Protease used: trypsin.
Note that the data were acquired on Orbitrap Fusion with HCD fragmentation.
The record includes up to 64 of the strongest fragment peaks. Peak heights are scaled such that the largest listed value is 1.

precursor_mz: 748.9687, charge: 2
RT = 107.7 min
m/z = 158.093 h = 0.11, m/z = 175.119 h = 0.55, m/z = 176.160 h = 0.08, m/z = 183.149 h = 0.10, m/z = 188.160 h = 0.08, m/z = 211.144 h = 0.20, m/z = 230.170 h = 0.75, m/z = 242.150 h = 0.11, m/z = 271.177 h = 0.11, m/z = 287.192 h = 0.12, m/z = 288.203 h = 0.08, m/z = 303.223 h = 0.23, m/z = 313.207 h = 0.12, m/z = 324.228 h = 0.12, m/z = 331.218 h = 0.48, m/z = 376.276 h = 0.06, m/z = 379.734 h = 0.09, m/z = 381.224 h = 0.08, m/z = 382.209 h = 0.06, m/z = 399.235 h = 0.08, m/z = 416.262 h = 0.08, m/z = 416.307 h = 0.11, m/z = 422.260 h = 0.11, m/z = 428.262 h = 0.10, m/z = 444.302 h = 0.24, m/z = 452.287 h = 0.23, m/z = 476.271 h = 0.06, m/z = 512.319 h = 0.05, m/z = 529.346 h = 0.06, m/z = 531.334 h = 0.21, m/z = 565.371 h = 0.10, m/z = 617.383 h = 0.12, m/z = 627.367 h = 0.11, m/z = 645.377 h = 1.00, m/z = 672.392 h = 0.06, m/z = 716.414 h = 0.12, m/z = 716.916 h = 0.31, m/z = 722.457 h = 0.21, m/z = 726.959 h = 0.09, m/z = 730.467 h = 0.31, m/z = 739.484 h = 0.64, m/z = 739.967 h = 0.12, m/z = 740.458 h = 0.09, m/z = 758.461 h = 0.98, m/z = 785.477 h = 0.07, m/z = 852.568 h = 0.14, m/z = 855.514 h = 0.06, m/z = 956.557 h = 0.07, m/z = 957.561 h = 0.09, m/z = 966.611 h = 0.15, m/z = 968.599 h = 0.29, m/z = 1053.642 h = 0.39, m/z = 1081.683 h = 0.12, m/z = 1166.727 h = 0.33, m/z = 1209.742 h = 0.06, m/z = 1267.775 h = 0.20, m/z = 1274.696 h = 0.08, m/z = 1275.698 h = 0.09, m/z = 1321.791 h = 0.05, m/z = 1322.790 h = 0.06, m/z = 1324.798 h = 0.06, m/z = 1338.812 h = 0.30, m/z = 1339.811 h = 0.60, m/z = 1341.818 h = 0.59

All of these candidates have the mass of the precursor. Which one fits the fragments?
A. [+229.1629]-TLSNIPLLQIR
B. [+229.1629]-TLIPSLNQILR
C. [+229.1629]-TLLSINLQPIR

(A)
Tally of matched b and y ions: 18 for A, 10 for B and 7 for C.

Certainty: 99%
Fragment matches: 175.119 is y1, 288.203 is y2, 416.262 is y3, 529.346 is y4, 739.484 is y6, 852.568 is y7, 966.611 is y8, 1053.642 is y9, 1166.727 is y10, 331.218 is b1, 444.302 is b2, 531.334 is b3, 645.377 is b4, 758.461 is b5, 855.514 is b6, 968.599 is b7, 1081.683 is b8, 1209.742 is b9, 158.093 is y1-NH3, 271.177 is y2-NH3, 399.235 is y3-NH3, 512.319 is y4-NH3, 313.207 is y5-NH3^2, 722.457 is y6-NH3, 627.367 is b4-H2O, 303.223 is a1, 416.307 is a2, 617.383 is a4, 730.467 is a5, 739.967 is precursor-H2O^2, 740.458 is precursor-NH3^2, 183.149 is int. IP-CO, 211.144 is int. IP, 242.150 is int. LQ, 324.228 is int. IPL, 452.287 is int. PLLQ, 565.371 is int. PLLQI, 230.170 is whole tag